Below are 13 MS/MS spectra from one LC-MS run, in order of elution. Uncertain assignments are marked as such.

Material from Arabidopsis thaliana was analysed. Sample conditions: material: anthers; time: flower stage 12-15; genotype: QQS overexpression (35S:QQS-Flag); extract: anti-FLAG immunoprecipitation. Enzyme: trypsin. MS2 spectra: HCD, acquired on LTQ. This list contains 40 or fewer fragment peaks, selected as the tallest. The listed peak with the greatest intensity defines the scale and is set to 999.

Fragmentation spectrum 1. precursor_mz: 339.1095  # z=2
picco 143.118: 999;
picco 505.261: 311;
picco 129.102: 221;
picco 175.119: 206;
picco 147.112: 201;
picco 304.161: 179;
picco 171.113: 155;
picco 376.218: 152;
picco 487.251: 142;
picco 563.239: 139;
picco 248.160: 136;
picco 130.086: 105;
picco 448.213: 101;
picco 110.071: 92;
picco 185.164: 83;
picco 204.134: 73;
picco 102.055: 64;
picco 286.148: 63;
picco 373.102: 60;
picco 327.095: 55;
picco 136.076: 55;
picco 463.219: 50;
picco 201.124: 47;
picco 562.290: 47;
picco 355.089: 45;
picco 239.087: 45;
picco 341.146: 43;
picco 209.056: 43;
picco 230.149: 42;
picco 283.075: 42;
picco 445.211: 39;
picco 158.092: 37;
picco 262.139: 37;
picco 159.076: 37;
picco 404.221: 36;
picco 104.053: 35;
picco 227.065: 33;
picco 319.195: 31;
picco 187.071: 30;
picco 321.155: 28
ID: no reliable match

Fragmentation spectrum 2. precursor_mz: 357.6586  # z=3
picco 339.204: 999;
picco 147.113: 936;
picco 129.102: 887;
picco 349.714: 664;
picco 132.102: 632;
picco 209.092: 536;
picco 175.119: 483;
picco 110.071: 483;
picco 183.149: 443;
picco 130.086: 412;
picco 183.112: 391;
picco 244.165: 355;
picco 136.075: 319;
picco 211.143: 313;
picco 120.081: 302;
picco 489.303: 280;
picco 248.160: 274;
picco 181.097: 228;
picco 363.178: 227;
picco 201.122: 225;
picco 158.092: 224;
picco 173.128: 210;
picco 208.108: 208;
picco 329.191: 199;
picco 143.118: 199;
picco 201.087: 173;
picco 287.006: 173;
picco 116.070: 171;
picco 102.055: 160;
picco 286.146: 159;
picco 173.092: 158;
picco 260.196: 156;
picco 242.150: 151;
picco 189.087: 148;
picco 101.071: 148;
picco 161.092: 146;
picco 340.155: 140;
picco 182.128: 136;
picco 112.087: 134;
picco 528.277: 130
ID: unknown

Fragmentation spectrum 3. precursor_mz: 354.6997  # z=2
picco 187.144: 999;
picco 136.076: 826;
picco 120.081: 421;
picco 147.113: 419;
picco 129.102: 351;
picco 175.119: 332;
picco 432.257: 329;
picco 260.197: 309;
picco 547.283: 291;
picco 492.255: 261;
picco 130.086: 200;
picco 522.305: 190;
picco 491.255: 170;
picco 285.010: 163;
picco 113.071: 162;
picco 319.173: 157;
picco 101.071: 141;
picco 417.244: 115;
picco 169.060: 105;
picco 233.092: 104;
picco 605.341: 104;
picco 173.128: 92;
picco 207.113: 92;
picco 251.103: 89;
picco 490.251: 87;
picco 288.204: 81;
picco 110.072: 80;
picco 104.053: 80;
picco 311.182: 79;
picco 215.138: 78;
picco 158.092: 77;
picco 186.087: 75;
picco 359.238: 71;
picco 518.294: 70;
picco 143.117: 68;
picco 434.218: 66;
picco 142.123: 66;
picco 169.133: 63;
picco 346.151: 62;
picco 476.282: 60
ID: not identified

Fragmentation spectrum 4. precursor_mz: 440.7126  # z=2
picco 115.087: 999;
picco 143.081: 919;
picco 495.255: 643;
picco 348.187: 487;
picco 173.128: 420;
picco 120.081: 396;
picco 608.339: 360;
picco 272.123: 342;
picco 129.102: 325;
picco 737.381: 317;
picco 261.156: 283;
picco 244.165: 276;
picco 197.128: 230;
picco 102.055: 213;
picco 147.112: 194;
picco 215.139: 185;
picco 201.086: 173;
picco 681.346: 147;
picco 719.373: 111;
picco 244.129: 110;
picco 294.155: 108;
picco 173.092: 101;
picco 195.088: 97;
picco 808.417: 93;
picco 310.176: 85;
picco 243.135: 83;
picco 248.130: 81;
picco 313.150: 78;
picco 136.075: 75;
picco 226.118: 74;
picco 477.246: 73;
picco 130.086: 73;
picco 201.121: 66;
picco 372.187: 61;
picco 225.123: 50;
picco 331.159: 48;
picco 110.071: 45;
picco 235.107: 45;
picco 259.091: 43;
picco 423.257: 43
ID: unassigned

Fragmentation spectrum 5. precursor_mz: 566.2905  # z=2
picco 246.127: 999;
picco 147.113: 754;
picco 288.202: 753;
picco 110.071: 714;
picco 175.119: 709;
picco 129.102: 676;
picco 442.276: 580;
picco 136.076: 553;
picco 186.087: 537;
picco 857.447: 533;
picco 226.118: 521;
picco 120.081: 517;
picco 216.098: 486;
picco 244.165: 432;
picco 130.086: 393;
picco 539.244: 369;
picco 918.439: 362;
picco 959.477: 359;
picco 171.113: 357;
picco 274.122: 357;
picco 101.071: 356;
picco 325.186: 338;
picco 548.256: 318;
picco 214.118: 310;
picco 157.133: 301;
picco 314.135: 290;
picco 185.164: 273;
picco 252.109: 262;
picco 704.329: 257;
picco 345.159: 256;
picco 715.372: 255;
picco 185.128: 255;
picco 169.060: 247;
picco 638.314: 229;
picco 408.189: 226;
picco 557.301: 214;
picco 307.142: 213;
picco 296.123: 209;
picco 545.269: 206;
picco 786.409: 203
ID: SLPIEPSTC[Carbamidomethyl]K, possible
Explained peaks: 147.113 (y_1); 129.102 (y_1-18); 130.086 (y_1-17); 408.189 (y_3); 307.142 (y_2)

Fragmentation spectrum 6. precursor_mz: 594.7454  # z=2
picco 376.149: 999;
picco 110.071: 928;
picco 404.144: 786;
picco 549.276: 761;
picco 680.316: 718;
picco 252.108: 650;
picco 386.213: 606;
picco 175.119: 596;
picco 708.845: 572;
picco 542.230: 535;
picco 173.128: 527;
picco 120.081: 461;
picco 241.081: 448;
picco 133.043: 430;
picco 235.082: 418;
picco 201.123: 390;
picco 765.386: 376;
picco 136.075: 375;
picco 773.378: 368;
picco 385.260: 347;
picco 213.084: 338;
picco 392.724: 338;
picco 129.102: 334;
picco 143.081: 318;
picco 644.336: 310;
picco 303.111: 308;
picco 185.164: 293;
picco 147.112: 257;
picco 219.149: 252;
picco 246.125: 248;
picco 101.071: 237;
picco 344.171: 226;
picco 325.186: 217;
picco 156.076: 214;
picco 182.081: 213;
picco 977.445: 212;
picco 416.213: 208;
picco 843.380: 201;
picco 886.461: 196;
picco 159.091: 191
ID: none found

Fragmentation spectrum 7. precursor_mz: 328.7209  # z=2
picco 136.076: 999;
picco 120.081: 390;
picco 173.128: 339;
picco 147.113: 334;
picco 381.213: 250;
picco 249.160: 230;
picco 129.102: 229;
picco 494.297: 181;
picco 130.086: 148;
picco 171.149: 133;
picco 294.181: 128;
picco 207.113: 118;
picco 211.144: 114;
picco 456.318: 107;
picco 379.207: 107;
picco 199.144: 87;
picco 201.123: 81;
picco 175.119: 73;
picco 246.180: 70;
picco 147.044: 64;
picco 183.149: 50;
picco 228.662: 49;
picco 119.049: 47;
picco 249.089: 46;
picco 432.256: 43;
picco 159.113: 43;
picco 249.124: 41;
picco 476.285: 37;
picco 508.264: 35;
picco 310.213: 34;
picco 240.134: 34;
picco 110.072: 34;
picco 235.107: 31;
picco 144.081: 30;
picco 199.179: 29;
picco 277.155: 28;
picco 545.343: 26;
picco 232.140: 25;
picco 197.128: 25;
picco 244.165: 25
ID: no confident match

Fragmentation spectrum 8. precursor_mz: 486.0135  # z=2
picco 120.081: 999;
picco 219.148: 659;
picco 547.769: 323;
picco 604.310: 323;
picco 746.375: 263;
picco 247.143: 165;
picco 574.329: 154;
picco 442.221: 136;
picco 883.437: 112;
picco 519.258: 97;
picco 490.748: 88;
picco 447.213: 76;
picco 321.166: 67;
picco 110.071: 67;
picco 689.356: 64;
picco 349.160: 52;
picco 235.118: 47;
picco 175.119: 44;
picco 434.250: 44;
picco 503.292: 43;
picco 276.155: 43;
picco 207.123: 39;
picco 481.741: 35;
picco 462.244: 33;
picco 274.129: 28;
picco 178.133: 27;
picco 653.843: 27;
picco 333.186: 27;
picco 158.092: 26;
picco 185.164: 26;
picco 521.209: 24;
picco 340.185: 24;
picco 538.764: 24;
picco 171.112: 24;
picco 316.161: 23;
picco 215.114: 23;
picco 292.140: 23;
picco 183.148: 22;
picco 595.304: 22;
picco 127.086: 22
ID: unknown
Seems to contain ions of: FVIGGPHGDAGLTGR (3+, m/z 485.26): 175.119 (y_1); 247.143 (b_2); 333.186 (y_3); 503.292 (y_5); 574.329 (y_6); 689.356 (y_7); 746.375 (y_8); 883.437 (y_9)

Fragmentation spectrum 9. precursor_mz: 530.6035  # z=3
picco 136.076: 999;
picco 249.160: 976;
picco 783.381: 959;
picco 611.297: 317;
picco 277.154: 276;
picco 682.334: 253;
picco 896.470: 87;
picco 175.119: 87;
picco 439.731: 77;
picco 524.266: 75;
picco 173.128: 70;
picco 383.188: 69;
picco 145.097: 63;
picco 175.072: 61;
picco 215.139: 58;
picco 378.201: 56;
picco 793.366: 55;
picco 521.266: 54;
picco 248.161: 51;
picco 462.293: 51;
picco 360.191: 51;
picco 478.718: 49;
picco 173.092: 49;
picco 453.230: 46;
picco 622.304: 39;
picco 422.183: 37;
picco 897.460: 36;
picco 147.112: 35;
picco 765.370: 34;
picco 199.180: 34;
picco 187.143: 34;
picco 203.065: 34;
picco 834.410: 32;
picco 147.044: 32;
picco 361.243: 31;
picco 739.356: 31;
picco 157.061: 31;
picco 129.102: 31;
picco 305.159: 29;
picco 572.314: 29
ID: unassigned
Seems to contain ions of: YLTASAMFR (2+, m/z 530.27): 175.119 (y_1); 277.154 (b_2); 378.201 (b_3); 453.230 (y_3); 524.266 (y_4); 611.297 (y_5); 682.334 (y_6); 783.381 (y_7); 896.470 (y_8)

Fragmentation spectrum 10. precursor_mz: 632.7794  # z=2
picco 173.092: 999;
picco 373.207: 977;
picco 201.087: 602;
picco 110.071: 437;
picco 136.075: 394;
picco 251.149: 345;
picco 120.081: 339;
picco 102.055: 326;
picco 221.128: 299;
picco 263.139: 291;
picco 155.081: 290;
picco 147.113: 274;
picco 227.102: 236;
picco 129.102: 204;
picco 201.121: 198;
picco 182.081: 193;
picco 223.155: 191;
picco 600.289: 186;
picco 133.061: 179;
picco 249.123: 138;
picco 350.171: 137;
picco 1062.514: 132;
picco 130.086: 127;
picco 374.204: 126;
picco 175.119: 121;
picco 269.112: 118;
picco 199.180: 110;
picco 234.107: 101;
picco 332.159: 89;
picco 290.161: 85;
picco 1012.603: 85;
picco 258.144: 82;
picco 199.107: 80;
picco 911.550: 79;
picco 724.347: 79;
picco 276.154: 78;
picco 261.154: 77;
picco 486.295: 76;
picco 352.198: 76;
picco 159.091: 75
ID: not identified

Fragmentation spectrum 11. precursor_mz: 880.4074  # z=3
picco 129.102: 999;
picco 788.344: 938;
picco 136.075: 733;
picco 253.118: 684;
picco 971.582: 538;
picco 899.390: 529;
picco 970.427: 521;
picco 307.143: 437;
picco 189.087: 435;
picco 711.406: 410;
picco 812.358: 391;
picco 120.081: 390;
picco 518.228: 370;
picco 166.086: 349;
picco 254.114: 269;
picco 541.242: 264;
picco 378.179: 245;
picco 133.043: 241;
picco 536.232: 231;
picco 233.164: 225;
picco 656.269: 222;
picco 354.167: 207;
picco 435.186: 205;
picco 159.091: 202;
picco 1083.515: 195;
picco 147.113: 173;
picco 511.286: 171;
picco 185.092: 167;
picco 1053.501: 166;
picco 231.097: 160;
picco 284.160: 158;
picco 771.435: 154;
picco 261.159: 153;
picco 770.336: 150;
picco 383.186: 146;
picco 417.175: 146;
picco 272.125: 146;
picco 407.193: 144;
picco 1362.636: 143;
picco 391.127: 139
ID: LGQGQFGTTYLC[Carbamidomethyl]TEIASGVDYAC[Carbamidomethyl]K, probable
Molecular formula: C114H175N29O39S2
Bond coverage: 10 of 23
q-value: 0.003
Order not shown by the fragments: L1-Y10, L11-E14, G18-V19
Explained peaks: 129.102 (y_1-18); 136.075 (imm Y); 899.390 (y_8); 970.427 (y_9); 307.143 (y_2); 812.358 (y_7); 120.081 (imm F); 541.242 (y_4); 378.179 (y_3); 133.043 (imm C(cam)); 656.269 (y_5); 435.186 (internal GVDY); 1083.515 (y_10); 147.113 (y_1); 1053.501 (b_10); 272.125 (internal GVD); 407.193 (internal FGTT); 391.127 (internal C[Carbamidomethyl]TE)

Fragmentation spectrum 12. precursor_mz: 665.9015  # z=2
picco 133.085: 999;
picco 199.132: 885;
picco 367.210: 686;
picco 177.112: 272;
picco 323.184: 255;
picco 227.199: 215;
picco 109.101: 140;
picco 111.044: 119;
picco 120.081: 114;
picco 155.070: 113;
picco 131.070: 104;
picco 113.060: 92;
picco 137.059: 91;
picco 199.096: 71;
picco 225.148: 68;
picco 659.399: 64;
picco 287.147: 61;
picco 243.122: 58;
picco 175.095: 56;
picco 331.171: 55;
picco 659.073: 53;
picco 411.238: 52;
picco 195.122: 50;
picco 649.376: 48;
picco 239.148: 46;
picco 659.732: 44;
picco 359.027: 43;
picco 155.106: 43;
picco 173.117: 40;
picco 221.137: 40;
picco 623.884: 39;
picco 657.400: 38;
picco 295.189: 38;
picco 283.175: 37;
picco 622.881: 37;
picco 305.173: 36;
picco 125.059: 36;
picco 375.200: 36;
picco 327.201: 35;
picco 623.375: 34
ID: unidentified

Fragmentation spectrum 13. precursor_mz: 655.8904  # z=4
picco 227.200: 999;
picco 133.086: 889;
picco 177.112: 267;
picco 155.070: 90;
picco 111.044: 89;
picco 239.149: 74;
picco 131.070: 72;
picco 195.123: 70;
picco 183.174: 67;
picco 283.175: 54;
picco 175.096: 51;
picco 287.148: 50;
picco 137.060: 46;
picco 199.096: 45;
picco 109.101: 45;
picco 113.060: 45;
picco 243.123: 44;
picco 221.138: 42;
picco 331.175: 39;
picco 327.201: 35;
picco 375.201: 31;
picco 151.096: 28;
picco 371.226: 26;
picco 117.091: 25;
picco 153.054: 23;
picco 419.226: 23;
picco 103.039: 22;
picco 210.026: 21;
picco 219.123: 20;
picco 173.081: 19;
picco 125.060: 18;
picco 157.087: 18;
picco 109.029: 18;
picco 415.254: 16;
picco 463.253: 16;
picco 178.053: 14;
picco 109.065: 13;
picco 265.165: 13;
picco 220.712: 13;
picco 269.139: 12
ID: no confident match